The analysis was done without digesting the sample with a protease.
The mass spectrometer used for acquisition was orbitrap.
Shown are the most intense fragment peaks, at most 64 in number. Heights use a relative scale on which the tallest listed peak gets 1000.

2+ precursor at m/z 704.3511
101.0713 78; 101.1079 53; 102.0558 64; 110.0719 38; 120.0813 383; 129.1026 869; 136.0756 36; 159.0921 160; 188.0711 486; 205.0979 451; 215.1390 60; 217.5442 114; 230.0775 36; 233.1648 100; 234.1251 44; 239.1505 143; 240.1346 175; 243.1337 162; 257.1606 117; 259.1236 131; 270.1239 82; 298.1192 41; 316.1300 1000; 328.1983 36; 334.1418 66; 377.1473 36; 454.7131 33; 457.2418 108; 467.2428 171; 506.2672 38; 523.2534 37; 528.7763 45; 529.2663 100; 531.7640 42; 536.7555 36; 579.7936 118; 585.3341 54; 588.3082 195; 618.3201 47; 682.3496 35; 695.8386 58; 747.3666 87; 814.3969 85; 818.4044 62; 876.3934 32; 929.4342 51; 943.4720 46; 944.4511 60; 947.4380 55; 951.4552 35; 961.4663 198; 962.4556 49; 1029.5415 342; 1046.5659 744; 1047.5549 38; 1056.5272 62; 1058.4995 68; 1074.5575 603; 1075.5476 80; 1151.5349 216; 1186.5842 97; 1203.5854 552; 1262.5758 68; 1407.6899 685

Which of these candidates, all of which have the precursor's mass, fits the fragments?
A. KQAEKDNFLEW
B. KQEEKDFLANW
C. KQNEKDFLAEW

Option A: KQAEKDNFLEW. Matches (b and y ions) = 12 for A, 4 for B and 6 for C.

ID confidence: near certain, 99%
Peak identities: 205.0979 = y1, 334.1418 = y2, 951.4552 = y7, 1151.5349 = y9, 257.1606 = b2, 328.1983 = b3, 457.2418 = b4, 585.3341 = b5, 814.3969 = b7, 961.4663 = b8, 1074.5575 = b9, 1203.5854 = b10, 316.1300 = y2-18, 1262.5758 = y10-17, 239.1505 = b2-18, 240.1346 = b2-17, 682.3496 = b6-18, 943.4720 = b8-18, 944.4511 = b8-17, 1056.5272 = b9-18, 528.7763 = b9-18^2, 529.2663 = b9-17^2, 1186.5842 = b10-17, 101.1079 = a1, 1046.5659 = a9, 695.8386 = p-17^2, 1407.6899 = p, 215.1390 = int LE-28, 230.0775 = int DN, 243.1337 = int LE, 377.1473 = int DNF, 101.0713 = Imm-Q, 102.0558 = Imm-E, 120.0813 = Imm-F, 159.0921 = Imm-W